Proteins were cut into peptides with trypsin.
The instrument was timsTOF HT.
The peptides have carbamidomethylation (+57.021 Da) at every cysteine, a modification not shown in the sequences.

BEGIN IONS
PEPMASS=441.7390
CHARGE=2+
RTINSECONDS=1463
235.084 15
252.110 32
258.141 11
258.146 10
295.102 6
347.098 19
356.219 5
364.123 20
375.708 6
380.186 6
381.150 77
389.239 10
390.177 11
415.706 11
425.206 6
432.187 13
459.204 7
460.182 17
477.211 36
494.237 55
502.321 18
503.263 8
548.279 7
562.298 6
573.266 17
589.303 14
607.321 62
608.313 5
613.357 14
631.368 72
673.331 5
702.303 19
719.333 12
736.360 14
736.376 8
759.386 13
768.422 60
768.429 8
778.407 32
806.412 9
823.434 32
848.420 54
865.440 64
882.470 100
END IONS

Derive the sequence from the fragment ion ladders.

Converting the precursor at m/z 441.7390 (2+) to neutral mass gives 881.463 Da.

y ions read from the C-terminal end; the starting point is water plus a proton (19.018):
y ion 389.239: +370.221 = a gap that this step does not resolve
y ion 502.321: +113.082 = L/I
y ion 631.368: +129.047 = E
y ion 768.422: +137.054 = H
From: last y ion; to: whole peptide (MH+); difference: 114.05 = N

b ladder from the N-terminus, baseline proton = 1.007:
b2 252.110: +251.103 = possibly H + N
b3 381.150: +129.040 = E
b4 494.237: +113.087 = L/I
b5 607.321: +113.084 = L/I
b6 736.360: +129.039 = E
MH+ minus water minus the last b ion: 128.10 = K

NHEILEK is the matched peptide, and its calculated mass is 881.461 Da. Telling L from I takes more than these masses.

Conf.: 99%
Fragment annotation: 235.08 = b2-17, 252.11 = b2, 258.15 = y2-18, 356.22 = internal-EIL, 364.12 = b3-17, 375.71 = y6-18^2+, 381.15 = b3, 389.24 = y3, 477.21 = b4-17, 494.24 = b4, 502.32 = y4, 589.30 = b5-18, 607.32 = b5, 613.36 = y5-18, 631.37 = y5, 719.33 = b6-17, 736.36 = b6, 768.42 = y6, 882.47 = prec